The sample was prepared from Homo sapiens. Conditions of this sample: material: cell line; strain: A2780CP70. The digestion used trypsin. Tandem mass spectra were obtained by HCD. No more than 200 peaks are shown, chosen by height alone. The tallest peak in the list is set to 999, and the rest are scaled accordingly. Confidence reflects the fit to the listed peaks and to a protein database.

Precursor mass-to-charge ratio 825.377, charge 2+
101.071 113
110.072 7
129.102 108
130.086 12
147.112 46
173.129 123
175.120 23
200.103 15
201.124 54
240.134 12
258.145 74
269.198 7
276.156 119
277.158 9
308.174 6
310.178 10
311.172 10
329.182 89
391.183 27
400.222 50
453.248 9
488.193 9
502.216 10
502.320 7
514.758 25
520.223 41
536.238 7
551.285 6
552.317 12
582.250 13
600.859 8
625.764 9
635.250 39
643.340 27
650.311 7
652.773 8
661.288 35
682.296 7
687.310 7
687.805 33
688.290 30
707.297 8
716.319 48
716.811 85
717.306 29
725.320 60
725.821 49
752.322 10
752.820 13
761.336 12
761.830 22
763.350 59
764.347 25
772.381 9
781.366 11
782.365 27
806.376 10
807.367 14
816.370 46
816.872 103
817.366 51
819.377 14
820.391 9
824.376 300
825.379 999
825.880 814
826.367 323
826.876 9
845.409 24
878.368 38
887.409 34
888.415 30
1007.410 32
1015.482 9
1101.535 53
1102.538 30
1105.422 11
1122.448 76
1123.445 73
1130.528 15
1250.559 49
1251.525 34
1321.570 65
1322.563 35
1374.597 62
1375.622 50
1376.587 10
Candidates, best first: {"SLQAKDEDKDEDEK": "very strong, 99%"}
Formula: C66H108N18O31; Backbone bonds with an ion: 12 of 13; Protein: Ubiquitin-protein ligase E3A (UBE3A, Q05086); Position in protein: 180-193
Marked peaks: 147.11 = y1; 276.16 = y2; 391.18 = y3; 520.22 = y4; 635.25 = y5; 763.35 = y6; 878.37 = y7; 1007.41 = y8; 1122.45 = y9; 1250.56 = y10; 625.76 = y10++; 1321.57 = y11; 661.29 = y11++; 725.32 = y12++; 201.12 = b2; 329.18 = b3; 400.22 = b4; 643.34 = b6; 772.38 = b7; 887.41 = b8; 1130.53 = b10; 1374.60 = b12; 687.81 = b12++; 752.32 = b13++; 129.10 = y1-H2O; 130.09 = y1-NH3; 258.15 = y2-H2O; 502.22 = y4-H2O; 1105.42 = y9-NH3; 652.77 = y11-NH3++; 716.32 = y12-H2O++; 716.81 = y12-NH3++; 311.17 = b3-H2O; 173.13 = a2; 1102.54 = a10; 816.37 = precursor-H2O++; 816.87 = precursor-NH3++; 825.38 = precursor++; 200.10 = int(QA); 101.07 = imm. Q; 277.16 = y2 13C; 725.82 = y12++ 13C; 752.82 = b13++ 13C; 764.35 = y6 13C; 817.37 = precursor-NH3++ 13C; 825.88 = precursor++ 13C; 888.42 = b8 13C; 1123.45 = y9 13C; 1322.56 = y11 13C